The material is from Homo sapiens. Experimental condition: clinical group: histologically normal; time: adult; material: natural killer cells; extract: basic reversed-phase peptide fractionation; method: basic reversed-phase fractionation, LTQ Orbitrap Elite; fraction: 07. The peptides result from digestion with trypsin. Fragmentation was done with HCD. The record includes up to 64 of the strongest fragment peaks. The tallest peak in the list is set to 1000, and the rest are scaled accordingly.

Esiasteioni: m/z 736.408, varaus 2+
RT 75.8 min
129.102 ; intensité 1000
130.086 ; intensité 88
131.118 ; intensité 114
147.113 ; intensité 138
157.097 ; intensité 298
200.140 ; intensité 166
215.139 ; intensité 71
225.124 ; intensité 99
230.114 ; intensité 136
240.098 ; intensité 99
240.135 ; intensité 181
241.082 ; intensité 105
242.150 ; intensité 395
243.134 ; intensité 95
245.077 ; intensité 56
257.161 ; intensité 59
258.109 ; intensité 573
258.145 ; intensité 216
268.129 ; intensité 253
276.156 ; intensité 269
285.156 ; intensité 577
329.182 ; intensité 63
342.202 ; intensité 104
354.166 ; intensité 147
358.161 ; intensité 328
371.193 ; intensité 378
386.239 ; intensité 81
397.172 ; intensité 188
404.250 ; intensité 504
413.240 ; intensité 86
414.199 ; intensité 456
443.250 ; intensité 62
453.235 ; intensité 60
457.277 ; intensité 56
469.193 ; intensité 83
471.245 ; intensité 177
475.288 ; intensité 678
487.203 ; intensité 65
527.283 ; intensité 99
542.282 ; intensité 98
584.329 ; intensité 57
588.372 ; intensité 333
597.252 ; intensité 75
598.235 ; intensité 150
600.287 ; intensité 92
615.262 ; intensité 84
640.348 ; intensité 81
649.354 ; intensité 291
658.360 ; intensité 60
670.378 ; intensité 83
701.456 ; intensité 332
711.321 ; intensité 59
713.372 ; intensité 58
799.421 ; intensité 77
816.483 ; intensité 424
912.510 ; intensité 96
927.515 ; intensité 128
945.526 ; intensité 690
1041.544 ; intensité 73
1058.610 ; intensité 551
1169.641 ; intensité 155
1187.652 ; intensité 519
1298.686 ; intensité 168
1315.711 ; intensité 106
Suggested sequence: (+43.01)-IQELEDLLAKEK [99%]
Calculated mass: 1470.7930 Da; Share of listed intensity explained: 83%; Protein: Lamin-B1 (LMNB1, P20700); Location: 321-332
What each peak is:
129.102 ; intensité 1000 [a1]
130.086 ; intensité 88 [y1-NH3]
131.118 ; intensité 114 [n/a]
147.113 ; intensité 138 [y1]
157.097 ; intensité 298 [b1]
200.140 ; intensité 166 [int. AK]
215.139 ; intensité 71 [int. EL-CO]
225.124 ; intensité 99 [int. EL-H2O]
230.114 ; intensité 136 [int. QE-CO]
240.098 ; intensité 99 [int. QE-H2O]
240.135 ; intensité 181 [n/a]
241.082 ; intensité 105 [n/a]
242.150 ; intensité 395 [n/a]
243.134 ; intensité 95 [int. EL]
245.077 ; intensité 56 [int. ED]
257.161 ; intensité 59 [a2]
258.109 ; intensité 573 [int. QE]
258.145 ; intensité 216 [y2-H2O]
268.129 ; intensité 253 [b2-NH3]
276.156 ; intensité 269 [y2]
285.156 ; intensité 577 [b2]
329.182 ; intensité 63 [int. AKE]
342.202 ; intensité 104 [int. DLL]
354.166 ; intensité 147 [n/a]
358.161 ; intensité 328 [int. LED]
371.193 ; intensité 378 [int. QEL]
386.239 ; intensité 81 [y3-H2O]
397.172 ; intensité 188 [b3-NH3]
404.250 ; intensité 504 [y3]
413.240 ; intensité 86 [int. DLLA]
414.199 ; intensité 456 [b3]
443.250 ; intensité 62 [n/a]
453.235 ; intensité 60 [n/a]
457.277 ; intensité 56 [y4-H2O]
469.193 ; intensité 83 [n/a]
471.245 ; intensité 177 [int. LEDL]
475.288 ; intensité 678 [y4]
487.203 ; intensité 65 [int. ELED]
527.283 ; intensité 99 [b4]
542.282 ; intensité 98 [n/a]
584.329 ; intensité 57 [n/a]
588.372 ; intensité 333 [y5]
597.252 ; intensité 75 [n/a]
598.235 ; intensité 150 [n/a]
600.287 ; intensité 92 [n/a]
615.262 ; intensité 84 [n/a]
640.348 ; intensité 81 [n/a]
649.354 ; intensité 291 [y11-H2O++]
658.360 ; intensité 60 [y11++]
670.378 ; intensité 83 [n/a]
701.456 ; intensité 332 [y6]
711.321 ; intensité 59 [n/a]
713.372 ; intensité 58 [n/a]
799.421 ; intensité 77 [n/a]
816.483 ; intensité 424 [y7]
912.510 ; intensité 96 [n/a]
927.515 ; intensité 128 [y8-H2O]
945.526 ; intensité 690 [y8]
1041.544 ; intensité 73 [n/a]
1058.610 ; intensité 551 [y9]
1169.641 ; intensité 155 [y10-H2O]
1187.652 ; intensité 519 [y10]
1298.686 ; intensité 168 [y11-NH3]
1315.711 ; intensité 106 [y11]